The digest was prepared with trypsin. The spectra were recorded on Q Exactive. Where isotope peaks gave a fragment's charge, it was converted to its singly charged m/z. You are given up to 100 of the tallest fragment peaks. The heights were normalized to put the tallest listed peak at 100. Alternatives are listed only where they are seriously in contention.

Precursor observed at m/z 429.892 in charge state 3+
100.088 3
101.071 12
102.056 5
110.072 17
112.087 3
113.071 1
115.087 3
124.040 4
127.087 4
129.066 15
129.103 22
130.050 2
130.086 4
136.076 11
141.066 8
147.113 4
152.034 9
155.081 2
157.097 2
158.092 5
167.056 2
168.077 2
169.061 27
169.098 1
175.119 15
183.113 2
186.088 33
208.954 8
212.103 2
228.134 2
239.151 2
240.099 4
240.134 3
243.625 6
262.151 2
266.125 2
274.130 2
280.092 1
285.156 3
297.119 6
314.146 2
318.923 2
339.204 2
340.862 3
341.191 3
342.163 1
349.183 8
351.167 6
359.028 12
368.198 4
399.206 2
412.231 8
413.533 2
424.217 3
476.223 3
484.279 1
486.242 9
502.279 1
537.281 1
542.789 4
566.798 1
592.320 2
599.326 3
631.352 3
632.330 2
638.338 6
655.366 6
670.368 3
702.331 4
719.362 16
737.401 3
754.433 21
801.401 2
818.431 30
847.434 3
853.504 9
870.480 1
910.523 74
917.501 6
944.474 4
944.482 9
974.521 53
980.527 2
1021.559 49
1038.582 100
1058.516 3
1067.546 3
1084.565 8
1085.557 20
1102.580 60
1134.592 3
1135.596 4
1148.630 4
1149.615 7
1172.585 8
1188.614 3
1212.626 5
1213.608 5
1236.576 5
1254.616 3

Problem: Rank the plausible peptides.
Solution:
1) GQQGVVSRPGM[Oxidation]R (0.98)

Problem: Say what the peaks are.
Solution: 101.071 Imm-Q; 112.087 Imm-R-17; 158.092 a2; 168.077 b2-18; 169.061 b2-17; 175.119 y1; 186.088 b2; 285.156 int. QGV; 297.119 b3-17; 314.146 b3; 341.191 int. SRP; 368.198 y10^3+; 412.231 y4-64; 424.217 precursor-17^3+; 542.789 y10-18^2+; 632.330 y5; 655.366 y6-64; 702.331 y6-17; 719.362 y6; 754.433 y7-64; 801.401 y7-17; 818.431 y7; 853.504 y8-64; 910.523 y9-64; 917.501 y8; 974.521 y9; 1038.582 y10-64; 1084.565 y10-18; 1085.557 y10-17; 1102.580 y10; 1212.626 y11-18; 1213.608 y11-17